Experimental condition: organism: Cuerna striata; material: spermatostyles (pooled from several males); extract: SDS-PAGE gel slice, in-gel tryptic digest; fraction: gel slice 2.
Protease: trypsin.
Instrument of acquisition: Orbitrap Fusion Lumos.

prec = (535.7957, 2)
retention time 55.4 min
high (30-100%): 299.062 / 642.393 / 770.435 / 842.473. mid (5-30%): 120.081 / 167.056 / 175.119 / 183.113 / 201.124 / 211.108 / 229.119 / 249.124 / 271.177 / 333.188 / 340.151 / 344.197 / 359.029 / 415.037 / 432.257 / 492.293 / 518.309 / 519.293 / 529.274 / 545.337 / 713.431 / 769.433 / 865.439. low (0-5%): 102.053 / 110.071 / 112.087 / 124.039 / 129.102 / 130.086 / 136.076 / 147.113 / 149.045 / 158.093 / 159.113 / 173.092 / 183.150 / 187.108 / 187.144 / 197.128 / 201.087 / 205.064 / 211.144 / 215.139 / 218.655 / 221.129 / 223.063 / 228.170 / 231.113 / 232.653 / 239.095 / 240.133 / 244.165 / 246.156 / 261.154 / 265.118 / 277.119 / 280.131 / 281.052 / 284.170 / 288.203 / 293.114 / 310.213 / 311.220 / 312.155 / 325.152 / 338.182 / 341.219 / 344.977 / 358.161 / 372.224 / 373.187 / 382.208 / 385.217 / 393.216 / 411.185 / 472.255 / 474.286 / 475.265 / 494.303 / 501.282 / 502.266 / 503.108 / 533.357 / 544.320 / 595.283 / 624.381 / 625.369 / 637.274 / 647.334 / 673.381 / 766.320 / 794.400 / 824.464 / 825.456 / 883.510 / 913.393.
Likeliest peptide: EVEAPLVSAR, confident
Mods: none
Elemental formula: C46H79N13O16
Bonds covered: 8 of 9
Protein: Uncharacterized protein (g.23122, A0A1B6FGV6)
Stretches of unproven order: E1-V2
Fragment assignments: 112.087 is R-NH3 immonium; 158.093 is y1-NH3; 159.113 is internal-VS-CO; 173.092 is internal-EA-CO; 175.119 is y1; 183.150 is internal-PL-CO; 187.108 is internal-VS; 201.087 is internal-EA; 201.124 is a2; 211.108 is b2-H2O; 211.144 is internal-PL; 229.119 is b2; 246.156 is y2; 310.213 is internal-PLV; 333.188 is y3; 340.151 is b3-H2O; 358.161 is b3; 411.185 is b4-H2O; 432.257 is y4; 545.337 is y5; 624.381 is y6-H2O; 625.369 is y6-NH3; 642.393 is y6; 713.431 is y7; 824.464 is y8-H2O; 842.473 is y8